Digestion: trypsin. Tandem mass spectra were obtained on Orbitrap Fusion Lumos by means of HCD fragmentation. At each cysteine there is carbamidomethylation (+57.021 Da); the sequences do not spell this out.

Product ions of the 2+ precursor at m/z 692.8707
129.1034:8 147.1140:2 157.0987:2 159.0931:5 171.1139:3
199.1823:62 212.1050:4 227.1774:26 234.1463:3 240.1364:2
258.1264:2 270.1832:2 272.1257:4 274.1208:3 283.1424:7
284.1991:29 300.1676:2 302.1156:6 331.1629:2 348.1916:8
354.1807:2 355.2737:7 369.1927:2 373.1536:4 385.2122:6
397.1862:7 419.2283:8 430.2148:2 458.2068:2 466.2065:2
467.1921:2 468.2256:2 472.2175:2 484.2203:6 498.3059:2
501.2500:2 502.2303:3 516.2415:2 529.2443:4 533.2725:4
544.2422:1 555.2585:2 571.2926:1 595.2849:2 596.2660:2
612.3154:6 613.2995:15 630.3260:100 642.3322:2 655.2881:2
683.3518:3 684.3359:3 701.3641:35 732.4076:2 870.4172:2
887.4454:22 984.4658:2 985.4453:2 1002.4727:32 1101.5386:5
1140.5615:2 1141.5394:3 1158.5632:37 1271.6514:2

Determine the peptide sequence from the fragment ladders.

Given a precursor m/z of 692.8707 and a charge of 2+, the neutral mass equals 1383.727 Da.

y series, read from the C-terminus, beginning at water plus a proton (19.018):
y1 147.1140: +128.0962 = K
y2 234.1463: +87.0323 = S
y3 348.1916: +114.0453 = N
y4 419.2283: +71.0367 = A
y5 533.2725: +114.0442 = N
y6 630.3260: +97.0535 = P
y7 701.3641: +71.0381 = A
y8 887.4454: +186.0813 = W
y9 1002.4727: +115.0273 = D
y10 1101.5386: +99.0659 = V
y11 1158.5632: +57.0246 = G
y12 1271.6514: +113.0882 = L/I
Intact peptide (MH+) less the final y ion: 113.08 = L/I

b fragments, read from the N-terminus, starting with one proton (1.007):
b2 227.1774: +226.1701 = maybe L/I + L/I
b3 284.1991: +57.0217 = G

Peptide match IIGVDWAPNANSK; calc. mass 1383.715 Da. The mass differences alone cannot distinguish L from I.

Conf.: confident
Fragment ions: 630.3260 y6+, 199.1823 a2+, 1158.5632 y11+, 701.3641 y7+, 1002.4727 y9+, 284.1991 b3+, 227.1774 b2+, 887.4454 y8+, 613.2995 y6-NH3+, 129.1034 y1-H2O+, 419.2283 y4+, 348.1916 y3+, 397.1862 PNAN internal, 283.1424 APN internal, 302.1156 DW internal, 385.2122 IGVD internal, 612.3154 y6-H2O+, 484.2203 PNANS internal, 159.0931 W immonium, 1101.5386 y10+, 373.1536 DWA internal, 533.2725 y5+, 212.1050 PN internal, 272.1257 GVD internal, 683.3518 y7-H2O+, 684.3359 y7-NH3+, 234.1463 y2+, 1141.5394 y11-NH3+, 274.1208 DW-CO internal, 171.1139 IG internal, 985.4453 y9-NH3+, 458.2068 GVDW internal, 331.1629 y3-NH3+, 147.1140 y1+, 516.2415 y5-NH3+, 157.0987 GV internal, 1271.6514 y12+, 354.1807 APNA internal, 270.1832 IGV internal, 1140.5615 y11-H2O+, 258.1264 WA internal, 984.4658 y9-H2O+, 870.4172 y8-NH3+